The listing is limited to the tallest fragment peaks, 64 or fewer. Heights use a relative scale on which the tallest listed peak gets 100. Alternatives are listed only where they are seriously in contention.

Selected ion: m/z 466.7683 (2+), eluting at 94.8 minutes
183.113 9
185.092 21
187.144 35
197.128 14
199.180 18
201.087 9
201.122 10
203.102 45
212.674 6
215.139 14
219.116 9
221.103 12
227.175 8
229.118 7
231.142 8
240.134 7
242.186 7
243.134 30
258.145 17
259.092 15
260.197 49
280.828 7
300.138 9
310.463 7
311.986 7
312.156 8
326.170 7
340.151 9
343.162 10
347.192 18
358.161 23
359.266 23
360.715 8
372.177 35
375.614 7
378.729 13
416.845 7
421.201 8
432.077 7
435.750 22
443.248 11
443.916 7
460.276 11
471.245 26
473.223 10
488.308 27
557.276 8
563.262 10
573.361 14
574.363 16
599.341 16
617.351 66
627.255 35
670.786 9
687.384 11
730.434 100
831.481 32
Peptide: TTLEEVLK
Assignment confidence: 0.99
Other possibilities: none in contention
Molecular formula: C41H73N9O15 | Error: -0.6 ppm | Backbone bonds with an ion: 6 of 7 | Source protein: Imidazole glycerol phosphate synthase subunit HisF (hisF, Q8KCB0) | Protein's organism: Chlorobaculum tepidum | Stretches of unproven order: L7-K8
Ion assignments: 185.092 -> b2-H2O, 203.102 -> b2, 242.186 -> y2-H2O, 260.197 -> y2, 340.151 -> internal EEV-H2O, 358.161 -> internal EEV, 359.266 -> y3, 372.177 -> internal LEE, 471.245 -> internal LEEV, 473.223 -> internal TLEE, 488.308 -> y4, 599.341 -> y5-H2O, 617.351 -> y5, 730.434 -> y6, 831.481 -> y7
Probably co-isolated: M(+15.99)HLDNPVILAEK/3 at m/z 465.92, with 347.192 -> y3, 460.276 -> y4, 573.361 -> y5, 627.255 -> b5

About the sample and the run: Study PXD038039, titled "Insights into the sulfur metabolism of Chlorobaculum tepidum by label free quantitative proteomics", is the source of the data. Organism of origin: Chlorobaculum tepidum TLS. Experimental condition: material: whole cell lysate; time: 20 hours post incubation. Cleavage enzyme: trypsin. MS2 fragmentation method: HCD.